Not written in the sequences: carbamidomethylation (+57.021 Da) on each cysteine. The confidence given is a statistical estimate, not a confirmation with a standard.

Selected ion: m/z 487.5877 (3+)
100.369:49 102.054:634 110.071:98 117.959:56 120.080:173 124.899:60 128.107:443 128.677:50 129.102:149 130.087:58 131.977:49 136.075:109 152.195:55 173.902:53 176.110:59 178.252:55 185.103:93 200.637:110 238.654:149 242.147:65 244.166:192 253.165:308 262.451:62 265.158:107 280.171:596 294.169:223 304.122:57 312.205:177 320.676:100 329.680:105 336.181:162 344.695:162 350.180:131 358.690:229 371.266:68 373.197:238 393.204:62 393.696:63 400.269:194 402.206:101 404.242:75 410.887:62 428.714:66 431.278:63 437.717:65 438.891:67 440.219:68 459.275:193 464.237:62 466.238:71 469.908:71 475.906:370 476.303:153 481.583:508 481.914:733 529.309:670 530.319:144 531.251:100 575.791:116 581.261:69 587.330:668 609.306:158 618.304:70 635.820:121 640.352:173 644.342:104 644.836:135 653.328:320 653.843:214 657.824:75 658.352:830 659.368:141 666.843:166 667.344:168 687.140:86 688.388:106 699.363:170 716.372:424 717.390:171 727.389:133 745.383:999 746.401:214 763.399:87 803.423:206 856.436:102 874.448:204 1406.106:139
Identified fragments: 102.054 -> imm E | 120.080 -> imm F | 128.107 -> a1 | 129.102 -> y1-H2O | 130.087 -> y1-NH3 | 200.637 -> y3^2 | 244.166 -> y2 | 265.158 -> y4^2 | 294.169 -> b4^2 | 312.205 -> b2 | 320.676 -> y5-H2O^2 | 329.680 -> y5^2 | 350.180 -> b5-NH3^2 | 358.690 -> b5^2 | 373.197 -> y6^2 | 393.204 -> b6-H2O^2 | 393.696 -> b6-NH3^2 | 400.269 -> y3 | 402.206 -> b6^2 | 428.714 -> y7-H2O^2 | 431.278 -> a3 | 437.717 -> y7^2 | 459.275 -> b3 | 481.583 -> prec-H2O^3 | 481.914 -> prec-NH3^3 | 529.309 -> y4 | 531.251 -> b8^2 | 587.330 -> b4 | 609.306 -> b9^2 | 653.328 -> y10^2 | 657.824 -> b10^2 | 658.352 -> y5 | 716.372 -> b5 | 745.383 -> y6
Leading candidate: (+42.01)-IRFQESEERPK (secure)
PTMs: acetylation on the N-terminus
Elemental formula: C63H101N19O21
Precursor mass error: -0.5 ppm
Explained intensity: 58%
Backbone bonds with an ion: 10 of 10
From protein: Heat shock 70 kDa protein 4 (HSPA4, P34932)
Protein positions: 687-697
Order not shown by the fragments: none

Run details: The sample was obtained from Homo sapiens. Proteolysis: trypsin. How were the ions fragmented? By HCD.